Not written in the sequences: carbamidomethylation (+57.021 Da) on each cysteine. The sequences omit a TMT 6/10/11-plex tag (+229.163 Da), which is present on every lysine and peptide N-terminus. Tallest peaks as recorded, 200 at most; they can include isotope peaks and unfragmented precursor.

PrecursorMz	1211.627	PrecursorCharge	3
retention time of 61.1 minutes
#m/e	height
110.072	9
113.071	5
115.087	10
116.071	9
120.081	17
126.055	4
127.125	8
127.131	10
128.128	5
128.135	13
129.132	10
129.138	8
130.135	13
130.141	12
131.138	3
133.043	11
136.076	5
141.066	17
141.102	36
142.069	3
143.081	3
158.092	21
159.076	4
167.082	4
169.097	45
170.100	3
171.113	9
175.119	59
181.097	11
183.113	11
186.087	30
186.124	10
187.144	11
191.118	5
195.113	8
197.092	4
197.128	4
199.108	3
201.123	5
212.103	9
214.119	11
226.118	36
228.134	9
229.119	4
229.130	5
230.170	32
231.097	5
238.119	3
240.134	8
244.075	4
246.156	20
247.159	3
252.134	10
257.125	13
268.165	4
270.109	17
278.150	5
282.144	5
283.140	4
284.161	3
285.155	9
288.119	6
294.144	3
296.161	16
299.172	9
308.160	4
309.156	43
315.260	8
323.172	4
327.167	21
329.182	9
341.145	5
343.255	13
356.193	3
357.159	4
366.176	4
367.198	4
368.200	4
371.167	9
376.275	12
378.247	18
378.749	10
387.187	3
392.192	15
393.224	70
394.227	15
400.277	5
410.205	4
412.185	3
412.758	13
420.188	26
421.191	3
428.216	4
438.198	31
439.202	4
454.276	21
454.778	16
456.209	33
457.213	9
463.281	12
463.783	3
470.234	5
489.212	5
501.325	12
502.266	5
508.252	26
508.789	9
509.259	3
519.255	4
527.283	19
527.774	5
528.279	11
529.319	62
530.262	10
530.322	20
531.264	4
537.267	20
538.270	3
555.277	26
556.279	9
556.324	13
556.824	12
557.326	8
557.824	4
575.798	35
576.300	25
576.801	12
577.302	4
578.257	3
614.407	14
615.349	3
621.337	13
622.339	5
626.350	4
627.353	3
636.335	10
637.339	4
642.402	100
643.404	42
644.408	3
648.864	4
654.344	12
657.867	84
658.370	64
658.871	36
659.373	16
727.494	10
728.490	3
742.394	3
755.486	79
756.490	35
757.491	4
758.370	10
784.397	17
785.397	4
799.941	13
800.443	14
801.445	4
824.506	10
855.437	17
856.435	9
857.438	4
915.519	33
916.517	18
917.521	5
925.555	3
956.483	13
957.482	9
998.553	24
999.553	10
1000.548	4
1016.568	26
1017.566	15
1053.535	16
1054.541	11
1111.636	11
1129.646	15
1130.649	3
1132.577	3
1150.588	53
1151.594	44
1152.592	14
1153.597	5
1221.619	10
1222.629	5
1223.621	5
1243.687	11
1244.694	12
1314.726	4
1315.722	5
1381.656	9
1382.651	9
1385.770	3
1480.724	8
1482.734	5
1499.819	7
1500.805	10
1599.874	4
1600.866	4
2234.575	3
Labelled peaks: y1 +R at 175.119; y2 +A at 246.156; y3 +F at 393.224; y4 +D at 508.252; y5 +I at 621.337; y6 +Y at 784.397; y7 +A at 855.437; y8 +T at 956.483; y9 +P at 1053.535; y10 +P at 1150.588; y10++ at 575.798; y11 +A at 1221.619; y12 +C at 1381.656; y13 +V at 1480.724; b1 +L at 343.255; b2 +G at 400.277; b3 +E at 529.319; b4 +L at 642.402; b5 +I at 755.486; b6 +C at 915.519; b7 +T at 1016.568; b8 +L at 1129.646; b9 +N at 1243.687; b10 +A at 1314.726; b11 +A at 1385.770; b12 +N at 1499.819; y1-NH3 at 158.092; y2-NH3 at 229.130; y8-NH3++ at 470.234; y10-H2O at 1132.577; b7-H2O at 998.553; b8-H2O at 1111.636; a1 at 315.260; a3 at 501.325; a4 at 614.407; a5 at 727.494; int AA-CO at 115.087; int GT-H2O at 141.066; int PA-CO at 141.102; int AA at 143.081; int GT at 159.076; int PA at 169.097; int PT-CO at 171.113; int PT-H2O at 181.097; int NA at 186.087; int NV-CO at 186.124; int PP at 195.113; int VP at 197.128; int PT at 199.108; int EV-CO at 201.123; int NV at 214.119; int PAG at 226.118; int LN at 228.134; int EV at 229.119; int TE at 231.097; int NAA at 257.125; int VPA at 268.165; int GTE-H2O at 270.109; int PPT-H2O at 278.150; int ANV at 285.155; int GTE at 288.119; int PPT at 296.161; int LNA at 299.172; int PAGT at 327.167; int TLN at 329.182; int AANV at 356.193; int APPT at 367.198; int NAAN at 371.167; int GTEV at 387.187; int PAGTE at 456.209; int CTLN at 489.212; int PPTAY at 530.262; int PAGTEV at 555.277; Imm-F at 120.081; Imm-C(cam) at 133.043; Imm-Y at 136.076; whole tag at 230.170; reporter ion at 127.125; reporter ion at 127.131; reporter ion at 128.128; reporter ion at 128.135; reporter ion at 129.132; reporter ion at 129.138; reporter ion at 130.135; reporter ion at 130.141; reporter ion at 131.138; int GT-H2O M+1 at 142.069; int PA M+1 at 170.100; y2 M+1 at 247.159; y3 M+1 at 394.227; int PAGTE M+1 at 457.213; y4 M+1 at 509.259; b3 M+1 at 530.322; int PPTAY M+1 at 531.264; int PAGTEV M+1 at 556.279; y10++ M+1 at 576.300; y10++ M+2 at 576.801; y10++ M+3 at 577.302; y5 M+1 at 622.339; b4 M+1 at 643.404; b4 M+2 at 644.408; b5 M+1 at 756.490; b5 M+2 at 757.491; y6 M+1 at 785.397; y7 M+1 at 856.435; y7 M+2 at 857.438; b6 M+1 at 916.517; b6 M+2 at 917.521; y8 M+1 at 957.482; b7-H2O M+1 at 999.553; b7-H2O M+2 at 1000.548; b7 M+1 at 1017.566; y9 M+1 at 1054.541; b8 M+1 at 1130.649; y10 M+1 at 1151.594; y10 M+2 at 1152.592; y10 M+3 at 1153.597; y11 M+1 at 1222.629; b9 M+1 at 1244.694; b10 M+1 at 1315.722; y12 M+1 at 1382.651
Call: LGELICTLNAANVPAGTEVVCAPPTAYIDFAR
Posterior probability: 99%
Matched intensity: 69%; Bond coverage: 25 of 31; Protein match: Triosephosphate isomerase (Tpi1, P17751); Protein's organism: Mus musculus; Termini: one end was not made by the enzyme; Residues whose order the peaks leave open: V13-V19

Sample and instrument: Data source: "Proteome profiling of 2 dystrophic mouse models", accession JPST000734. The sample analysed here came from Mus musculus. Sample details: strain: C57BL/6 background; material: tibialis anterior muscle; health: mixed: healthy and Duchenne muscular dystrophy models; time: 16 weeks of age; multiplexed genotypes: wild type, mdx, mdx52 (3 mice each); fraction: IEF fraction 22. Protein digestion was performed with trypsin. The instrument was Q Exactive, and the fragmentation method was HCD.